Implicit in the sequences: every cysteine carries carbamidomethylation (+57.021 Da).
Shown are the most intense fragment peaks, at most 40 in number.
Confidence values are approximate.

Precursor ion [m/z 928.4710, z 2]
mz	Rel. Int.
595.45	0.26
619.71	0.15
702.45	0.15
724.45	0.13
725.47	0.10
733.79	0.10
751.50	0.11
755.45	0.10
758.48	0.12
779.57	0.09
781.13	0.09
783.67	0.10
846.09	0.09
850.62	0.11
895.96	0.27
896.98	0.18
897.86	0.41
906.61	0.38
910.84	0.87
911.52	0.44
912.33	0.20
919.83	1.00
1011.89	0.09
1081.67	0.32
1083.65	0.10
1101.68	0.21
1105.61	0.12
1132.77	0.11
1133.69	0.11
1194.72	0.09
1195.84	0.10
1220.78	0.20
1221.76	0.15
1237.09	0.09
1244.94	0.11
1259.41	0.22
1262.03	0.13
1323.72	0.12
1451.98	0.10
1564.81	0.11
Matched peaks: y4 = 595.45, y5 = 724.45, y11^2+ = 733.79, b7 = 755.45, precursor-18^2+ = 919.83, y8-18 = 1083.65, y8 = 1101.68, b10 = 1132.77, y9-18 = 1220.78, y9-18 M+1 = 1221.76
Potential peptides:
- GYGIINHTFEEFR[+10.0083]PR[+10.0083]: 65%

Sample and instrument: The analysed material came from Staphylococcus aureus subsp. aureus str. Newman. Experimental condition: strain: Newman; material: cells; medium: chemically defined medium without methionine; treatment: methionine addition after methionine deprivation; dose: 10 mM methionine. The peptides come from proteins digested with trypsin. Fragment masses are of low resolution, good to about 0.5 m/z.